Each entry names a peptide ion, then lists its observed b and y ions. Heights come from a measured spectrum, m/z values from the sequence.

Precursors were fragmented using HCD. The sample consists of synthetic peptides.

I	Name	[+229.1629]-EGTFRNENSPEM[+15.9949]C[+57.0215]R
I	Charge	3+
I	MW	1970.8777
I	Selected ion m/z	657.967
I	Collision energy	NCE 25
Ion m/z|relative abundance %|ion
745.857|100|b11++
532.272|67|b7++
909.355|67|y7
632.810|42|b9++
708.280|33|y5
819.375|33|b12++
410.729|25|b5++
482.185|25|y3
807.343|25|y13++
175.119|17|y1
359.213|17|b1
589.294|17|b8++
899.390|17|b13++
467.751|8|b6++
795.312|8|y6
1152.441|8|y9

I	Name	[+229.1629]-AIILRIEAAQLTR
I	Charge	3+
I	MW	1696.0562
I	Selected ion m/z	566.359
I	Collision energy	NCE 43
Ion m/z|relative abundance %|ion
175.119|100|y1
527.375|89|b3
414.291|83|b2
654.914|67|b10++
659.383|50|y6
590.884|49|b9++
301.207|42|b1
788.426|38|y7
519.847|31|b7++
555.366|30|b8++
901.510|30|y8
398.784|27|b5++
588.346|24|y5
640.460|23|b4
389.251|14|y3
517.309|13|y4
276.167|12|y2
642.393|9|y11++
698.935|9|y12++
711.456|9|b11++
761.980|9|b12++
529.309|7|y9++
585.851|4|y10++
455.326|3|b6++
1180.761|3|b9

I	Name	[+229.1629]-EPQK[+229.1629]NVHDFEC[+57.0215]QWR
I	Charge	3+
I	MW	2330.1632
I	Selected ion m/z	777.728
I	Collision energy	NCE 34
Ion m/z|relative abundance %|ion
777.427|100|b9++
359.213|34|b1
703.893|29|b8++
986.986|29|y13++
925.398|22|y6
528.316|17|b5++
577.850|14|b6++
175.119|13|y1
646.380|9|b7++
649.287|9|y4
1040.425|9|y7
1177.484|9|y8
841.949|7|b10++
471.295|5|b4++
1079.033|5|b13++
589.246|4|y8++
361.198|3|y2
584.324|3|b3
874.430|3|y11++
489.257|2|y3
921.964|2|b11++
985.993|2|b12++
1276.553|2|y9
1390.596|2|y10
1055.625|1|b5

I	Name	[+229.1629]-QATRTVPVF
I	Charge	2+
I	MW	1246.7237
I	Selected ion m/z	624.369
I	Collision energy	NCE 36
Ion m/z|relative abundance %|ion
492.295|100|b7++
541.830|86|b8++
362.207|81|y3
358.229|76|b1
890.509|73|y8
443.769|70|b6++
394.235|62|b5++
343.711|57|b4++
886.531|51|b6
166.086|27|y1
530.314|27|b3
265.155|24|y2
429.266|24|b2
819.472|22|y7
787.462|19|b5
686.415|11|b4
718.425|11|y6

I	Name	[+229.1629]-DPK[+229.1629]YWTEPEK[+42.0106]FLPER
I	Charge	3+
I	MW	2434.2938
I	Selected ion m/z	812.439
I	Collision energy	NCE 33
Ion m/z|relative abundance %|ion
345.197|100|b1
689.874|69|b7++
1046.059|54|y14++
1057.568|37|y8
175.119|34|y1
574.829|29|b5++
401.214|27|y3
481.789|24|b4++
625.353|24|b6++
887.974|20|b10++
961.509|17|b11++
529.287|15|y8++
802.922|15|b9++
831.472|14|y6
400.258|10|b3++
661.367|10|y5
514.298|9|y4
1018.051|9|b12++
1287.658|9|y10
1186.610|7|y9
738.400|5|b8++
1131.098|4|b14++
1378.741|4|b7
960.515|3|y7
1473.737|3|y11
799.508|2|b3
442.250|1|b2
997.533|1|y13++
1148.651|1|b5

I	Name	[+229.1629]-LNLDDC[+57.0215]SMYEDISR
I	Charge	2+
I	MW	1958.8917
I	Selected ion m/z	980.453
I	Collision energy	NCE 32
Ion m/z|relative abundance %|ion
375.235|100|y3
800.435|73|b5
685.408|62|b4
343.254|46|b1
1160.471|46|y9
457.297|35|b2
1275.498|33|y10
490.262|31|y4
175.119|27|y1
1178.538|19|b8
570.381|18|b3
1047.498|16|b7
1585.671|14|b11
1390.525|12|y11
262.151|10|y2
619.305|9|y5
782.368|9|y6
960.466|9|b6
1341.602|7|b9
1617.652|7|y13
913.408|6|y7
1470.644|5|b10
1000.440|4|y8

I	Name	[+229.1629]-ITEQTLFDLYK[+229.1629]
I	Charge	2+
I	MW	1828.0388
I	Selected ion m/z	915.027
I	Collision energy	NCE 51
Ion m/z|relative abundance %|ion
343.254|100|b1
573.345|63|b3
444.302|50|b2
701.403|42|b4
376.276|39|y1
539.339|18|y2
802.451|12|b5
652.423|11|y3
767.450|3|y4
915.535|3|b6
1177.630|2|b8

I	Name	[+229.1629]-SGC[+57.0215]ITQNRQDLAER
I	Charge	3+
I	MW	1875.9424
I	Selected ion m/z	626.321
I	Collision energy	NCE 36
Ion m/z|relative abundance %|ion
695.341|100|b10++
175.119|72|y1
488.283|60|y4
851.923|48|b13++
534.254|36|b3
787.401|29|b12++
647.338|25|b4
751.883|22|b11++
731.368|17|y6
748.386|13|b5
375.199|12|y3
603.310|12|y5
573.798|10|b8++
780.881|9|y13++
876.445|8|b6
317.202|6|b1
304.162|4|y2
615.813|4|y10++
637.827|4|b9++
374.224|3|b2
444.238|3|y7++
565.289|3|y9++
672.355|3|y11++
990.488|3|b7
366.188|2|y6++
501.260|2|y8++
1129.571|1|y9